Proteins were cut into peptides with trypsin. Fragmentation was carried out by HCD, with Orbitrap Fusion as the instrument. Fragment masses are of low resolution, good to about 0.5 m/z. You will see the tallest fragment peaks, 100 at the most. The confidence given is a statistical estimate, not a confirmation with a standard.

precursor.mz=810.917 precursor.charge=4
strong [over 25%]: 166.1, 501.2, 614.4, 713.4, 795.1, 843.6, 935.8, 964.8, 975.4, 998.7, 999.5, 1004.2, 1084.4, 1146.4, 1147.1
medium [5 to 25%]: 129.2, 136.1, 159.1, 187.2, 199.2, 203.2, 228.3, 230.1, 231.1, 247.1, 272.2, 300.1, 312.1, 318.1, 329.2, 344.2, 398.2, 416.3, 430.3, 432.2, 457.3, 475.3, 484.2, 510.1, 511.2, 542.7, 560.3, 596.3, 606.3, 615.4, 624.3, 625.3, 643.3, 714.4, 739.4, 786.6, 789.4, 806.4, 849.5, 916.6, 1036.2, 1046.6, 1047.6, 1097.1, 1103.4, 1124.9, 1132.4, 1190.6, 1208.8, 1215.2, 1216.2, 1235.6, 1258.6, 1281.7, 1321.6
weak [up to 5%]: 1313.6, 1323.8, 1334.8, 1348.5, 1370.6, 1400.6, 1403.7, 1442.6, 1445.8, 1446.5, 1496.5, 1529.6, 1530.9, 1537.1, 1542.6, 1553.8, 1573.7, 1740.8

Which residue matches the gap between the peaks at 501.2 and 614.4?
The gap equals 113.2 and corresponds to leucine or isoleucine (L/I), which has a residue mass of 113.1.

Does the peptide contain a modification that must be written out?
Yes. Present: oxidation on M2.

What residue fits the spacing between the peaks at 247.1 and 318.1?
Peak-to-peak difference 71.0; matches alanine (A), residue mass 71.0.

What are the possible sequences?
VM[+15.9949]ATTGGTNLRDDIMRLDDTVHVVIATPGR
How sure: 0.99

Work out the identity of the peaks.
| m/z | ion |
|---|---|
| 247.1 | b(2) |
| 300.1 | b(3)-H2O |
| 312.1 | y(3)-NH3 |
| 318.1 | b(3) |
| 329.2 | y(3) |
| 430.3 | y(4) |
| 475.3 | y(9)(2+) |
| 484.2 | y(5)-NH3 |
| 501.2 | y(5) |
| 596.3 | y(6)-H2O |
| 606.3 | a(7) |
| 614.4 | y(6) |
| 615.4 | y(6)+i |
| 713.4 | y(7) |
| 714.4 | y(7)+i |
| 806.4 | precursor-H2O(4+) |
| 843.6 | b(23)(3+) |
| 849.5 | b(9) |
| 975.4 | y(27)(3+) |
| 998.7 | y(28)(3+) |
| 1004.2 | b(28)(3+) or y(18)(2+) |
| 1046.6 | b(19)(2+) |
| 1097.1 | b(20)(2+) |
| 1146.4 | b(21)(2+) |
| 1215.2 | b(22)(2+) |
| 1323.8 | y(24)-H2O(2+) |
| 1348.5 | b(13) |
| 1370.6 | b(25)(2+) |

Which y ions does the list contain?
y3, y4, y5, y6, y7, y9, y27 and y28.

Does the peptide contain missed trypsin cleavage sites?
The peptide has 2, after R11 and R16.

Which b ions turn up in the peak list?
b2, b3, b9, b13, b19, b20, b21, b22, b23 and b25.

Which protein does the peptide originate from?
Probable ATP-dependent RNA helicase DDX6 (Ddx6, P54823), residues 196 to 225.